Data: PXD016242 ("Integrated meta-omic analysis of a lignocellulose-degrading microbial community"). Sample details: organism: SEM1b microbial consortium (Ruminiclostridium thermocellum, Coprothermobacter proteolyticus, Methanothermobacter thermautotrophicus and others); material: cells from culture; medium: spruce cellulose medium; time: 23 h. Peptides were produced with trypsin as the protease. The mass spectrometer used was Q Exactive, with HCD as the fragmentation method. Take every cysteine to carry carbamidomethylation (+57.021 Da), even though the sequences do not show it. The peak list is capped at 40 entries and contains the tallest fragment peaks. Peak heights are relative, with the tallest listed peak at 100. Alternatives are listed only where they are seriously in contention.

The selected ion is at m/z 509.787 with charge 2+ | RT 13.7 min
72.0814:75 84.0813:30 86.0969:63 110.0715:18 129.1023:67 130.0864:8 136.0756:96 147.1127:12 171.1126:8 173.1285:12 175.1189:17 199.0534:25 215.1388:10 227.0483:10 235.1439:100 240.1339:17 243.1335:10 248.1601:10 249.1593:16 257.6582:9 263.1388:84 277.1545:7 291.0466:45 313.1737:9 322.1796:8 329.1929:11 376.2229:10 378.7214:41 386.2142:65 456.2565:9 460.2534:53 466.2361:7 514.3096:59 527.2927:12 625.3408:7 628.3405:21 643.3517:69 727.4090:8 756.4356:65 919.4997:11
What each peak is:
| m/z | ion |
|---|---|
| 235.14 | a2 |
| 136.08 | Imm-Y |
| 263.14 | b2 |
| 72.08 | Imm-V |
| 643.35 | y6 |
| 386.21 | y4 |
| 756.44 | y7 |
| 86.10 | Imm-L/I |
| 514.31 | y5 |
| 460.25 | y8++ |
| 378.72 | y7++ |
| 84.08 | Imm-K-NH3 |
| 175.12 | y1 |
| 249.16 | int(YI-CO) |
| 919.50 | y8 |
| 329.19 | y3 |
| 215.14 | int(IE-CO) |
| 376.22 | b3 |
| 243.13 | int(IE) |
| 257.66 | y5++ |
| 313.17 | y6-H2O++ |
| 322.18 | y6++ |
| 625.34 | y6-H2O |
| 277.15 | int(YI) |
Likeliest peptide: VYIEKGPGR
Confidence: 99%
Formula: C46H75N13O13; Calculated monoisotopic mass: 1017.5607 Da; Bonds covered: 7 of 8; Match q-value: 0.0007